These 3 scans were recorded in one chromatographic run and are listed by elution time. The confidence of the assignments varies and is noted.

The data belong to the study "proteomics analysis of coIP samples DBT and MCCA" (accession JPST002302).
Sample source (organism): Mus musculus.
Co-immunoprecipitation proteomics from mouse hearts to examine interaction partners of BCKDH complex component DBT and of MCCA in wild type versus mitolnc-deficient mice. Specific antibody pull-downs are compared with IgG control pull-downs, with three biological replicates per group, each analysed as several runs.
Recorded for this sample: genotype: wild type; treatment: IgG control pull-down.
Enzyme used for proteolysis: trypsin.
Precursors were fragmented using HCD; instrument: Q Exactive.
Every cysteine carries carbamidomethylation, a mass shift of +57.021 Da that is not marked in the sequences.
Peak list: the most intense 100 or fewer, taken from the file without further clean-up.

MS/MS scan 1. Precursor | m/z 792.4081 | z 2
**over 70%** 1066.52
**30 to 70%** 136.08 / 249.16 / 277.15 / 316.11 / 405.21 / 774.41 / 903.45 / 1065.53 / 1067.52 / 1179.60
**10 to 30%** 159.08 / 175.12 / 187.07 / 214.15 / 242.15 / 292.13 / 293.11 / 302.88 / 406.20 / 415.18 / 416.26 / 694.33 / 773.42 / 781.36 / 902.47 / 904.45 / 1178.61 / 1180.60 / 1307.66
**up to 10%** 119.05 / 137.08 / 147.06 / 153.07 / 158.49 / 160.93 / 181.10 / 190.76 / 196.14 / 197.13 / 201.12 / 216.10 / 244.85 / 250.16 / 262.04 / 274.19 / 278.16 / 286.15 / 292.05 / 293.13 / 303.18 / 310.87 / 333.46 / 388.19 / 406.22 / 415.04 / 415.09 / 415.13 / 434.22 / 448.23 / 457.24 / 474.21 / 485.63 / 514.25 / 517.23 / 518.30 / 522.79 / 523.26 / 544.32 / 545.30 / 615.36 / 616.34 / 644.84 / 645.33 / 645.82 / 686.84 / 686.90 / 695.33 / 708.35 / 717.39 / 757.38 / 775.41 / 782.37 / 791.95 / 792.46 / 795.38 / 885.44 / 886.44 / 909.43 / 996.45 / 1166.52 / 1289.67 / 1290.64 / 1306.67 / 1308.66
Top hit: IYQIYEGTAQ[Deamidated]IQR
Confidence: almost certain
Competing matches: none found
Mods: deamidation on Q10; Mass error: +1.6 ppm; Matched intensity: 65%; Backbone bonds with an ion: 11 of 12; Source protein: Medium-chain specific acyl-CoA dehydrogenase, mitochondrial (Acadm, P45952)
Ion assignments:
1066.52,y9
405.21,b3
136.08,imm. Y
249.16,a2
774.41,y7
1179.60,y10
903.45,y8
277.15,b2
1067.52,y9 isotope
292.13,int(YQ)
175.12,y1
187.07,int(EG)
1307.66,y11
1180.60,y10 isotope
293.11,int(YE)
214.15,int(QI-CO)
242.15,int(QI)
159.08,int(GT)
416.26,y3
406.20,int(IYE)
904.45,y8 isotope
645.33,y11-H2O++
545.30,y4
303.18,y2
616.34,y5
1308.66,y11 isotope
1290.64,y11-NH3
885.44,y8-H2O
775.41,y7 isotope
388.19,b3-NH3
250.16,a2 isotope
886.44,y8-H2O isotope
717.39,y6
406.22,b3 isotope
278.16,b2 isotope
518.30,b4
286.15,y2-NH3
137.08,imm. Y isotope
293.13,int(YQ) isotope
645.82,y11-H2O++ isotope
757.38,y7-NH3

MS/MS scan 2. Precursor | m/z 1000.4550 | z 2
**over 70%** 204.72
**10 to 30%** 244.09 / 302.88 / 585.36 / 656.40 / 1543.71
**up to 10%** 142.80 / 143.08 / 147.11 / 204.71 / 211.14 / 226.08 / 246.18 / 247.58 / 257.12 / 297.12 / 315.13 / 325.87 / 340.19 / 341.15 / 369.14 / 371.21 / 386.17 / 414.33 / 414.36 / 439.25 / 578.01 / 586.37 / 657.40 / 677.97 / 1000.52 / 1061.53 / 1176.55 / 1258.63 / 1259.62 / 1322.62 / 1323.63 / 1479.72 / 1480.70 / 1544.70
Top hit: AANEAGYFN[Deamidated]EEM[Oxidation]APIEVK
Confidence: almost certain
Competing matches: none found
Mods: deamidation on N9 and oxidation on M12; Mass error: +3.7 ppm; Matched intensity: 40%; Backbone bonds with an ion: 11 of 17; Source protein: 3-ketoacyl-CoA thiolase, mitochondrial (Acaa2, Q8BWT1)
Ion assignments:
585.36,y5
1543.71,y13
656.40,y6
586.37,y5 isotope
1323.63,y11
1176.55,y10
315.13,int(ANE)
147.11,y1
1544.70,y13 isotope
257.12,b3
369.14,b4-NH3
657.40,y6 isotope
386.17,b4
246.18,y2
143.08,b2
439.25,int(PIEV)
340.19,int(PIE)
1061.53,y9
297.12,int(ANE-H2O)

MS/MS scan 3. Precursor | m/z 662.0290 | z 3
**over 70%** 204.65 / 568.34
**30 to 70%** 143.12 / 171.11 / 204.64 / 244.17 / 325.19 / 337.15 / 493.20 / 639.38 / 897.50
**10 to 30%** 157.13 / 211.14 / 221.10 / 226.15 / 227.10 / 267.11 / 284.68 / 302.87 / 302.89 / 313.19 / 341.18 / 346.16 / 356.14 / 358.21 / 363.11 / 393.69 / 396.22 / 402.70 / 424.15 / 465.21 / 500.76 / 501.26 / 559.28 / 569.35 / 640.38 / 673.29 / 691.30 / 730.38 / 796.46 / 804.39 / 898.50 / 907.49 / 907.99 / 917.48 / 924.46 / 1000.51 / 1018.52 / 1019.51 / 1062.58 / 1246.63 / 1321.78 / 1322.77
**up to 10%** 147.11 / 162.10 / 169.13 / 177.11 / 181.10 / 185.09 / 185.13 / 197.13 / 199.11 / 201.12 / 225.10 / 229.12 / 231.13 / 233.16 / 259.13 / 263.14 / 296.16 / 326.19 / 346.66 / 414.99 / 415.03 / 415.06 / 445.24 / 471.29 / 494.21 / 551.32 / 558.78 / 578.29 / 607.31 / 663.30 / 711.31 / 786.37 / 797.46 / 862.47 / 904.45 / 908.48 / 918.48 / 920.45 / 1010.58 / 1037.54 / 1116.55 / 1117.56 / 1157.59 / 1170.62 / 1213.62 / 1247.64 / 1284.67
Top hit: VAPEEHPVLLTETPLNPK
Confidence: about even
Competing matches: none found
Ion assignments:
568.34,y5
325.19,int(PLN)
244.17,y2
493.20,int(PEEH)
143.12,a2
171.11,b2
1321.78,y12
569.35,y5 isotope
358.21,y3
907.49,y16++
356.14,int(PEE)
1322.77,y12 isotope
907.99,y16++ isotope
341.18,y3-NH3
284.68,y5++
226.15,y2-H2O
494.21,int(PEEH) isotope
147.11,y1
326.19,int(PLN) isotope
551.32,y5-NH3
908.48,y16++ 2nd isotope
471.29,y4